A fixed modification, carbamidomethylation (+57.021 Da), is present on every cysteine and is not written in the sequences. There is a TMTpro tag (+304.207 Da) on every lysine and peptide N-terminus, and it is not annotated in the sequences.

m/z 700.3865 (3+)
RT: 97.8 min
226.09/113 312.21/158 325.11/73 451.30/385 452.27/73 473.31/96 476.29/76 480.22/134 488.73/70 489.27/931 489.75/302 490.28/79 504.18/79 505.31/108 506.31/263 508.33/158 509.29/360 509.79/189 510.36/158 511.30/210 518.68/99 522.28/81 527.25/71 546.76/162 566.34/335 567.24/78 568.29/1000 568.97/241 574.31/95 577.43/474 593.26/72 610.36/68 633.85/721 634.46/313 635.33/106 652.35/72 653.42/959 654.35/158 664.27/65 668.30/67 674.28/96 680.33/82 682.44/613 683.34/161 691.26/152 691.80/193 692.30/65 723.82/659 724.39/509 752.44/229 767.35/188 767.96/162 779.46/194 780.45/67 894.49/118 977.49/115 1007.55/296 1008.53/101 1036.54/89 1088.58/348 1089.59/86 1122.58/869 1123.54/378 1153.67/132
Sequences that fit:
#1 EVFVDIDPQVSDK | 99%
Precursor mass error: -3.2 ppm; Cleavages seen: 10 of 12; Source protein: Protein arginine methyltransferase NDUFAF7, mitochondrial (NDUFAF7, Q7L592); Protein's organism: Homo sapiens; Observed mass: 2098.138 Da
Matched peaks: 451.30 [y1]; 226.09 [y1²⁺]; 566.34 [y2]; 653.42 [y3]; 752.44 [y4]; 977.49 [y6]; 489.27 [y6²⁺]; 546.76 [y7²⁺]; 680.33 [b3]; 779.46 [b4]; 894.49 [b5]; 1007.55 [b6]; 504.18 [b6²⁺]; 1122.58 [b7]; 610.36 [b8²⁺]; 674.28 [b9²⁺]; 723.82 [b10²⁺]; 767.35 [b11²⁺]; 505.31 [a2]; 452.27 [y1 13C]; 567.24 [y2 13C]; 654.35 [y3 13C]; 780.45 [b4 13C]; 1008.53 [b6 13C]; 1123.54 [b7 13C]

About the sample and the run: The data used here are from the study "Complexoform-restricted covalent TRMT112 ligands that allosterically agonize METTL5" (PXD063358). Sample from Homo sapiens. Recorded for this sample: strain: Ramos; material: cells; extract: streptavidin enrichment of probe-labelled proteins (protein-directed ABPP); method: TMT multiplex, MS3, Orbitrap; multiplexed conditions: DMSO or competitors FWG-1A, FWG-1B, FWG-2A, FWG-2B (50 µM, 3 h) followed by alkyne probes FWG-3A, FWG-3B, FWG-4A, FWG-4B (10 µM, 1 h); fraction: 05. The peptides result from digestion with trypsin. MS/MS fragmentation: CID. Fragment m/z values are accurate only to about 0.5.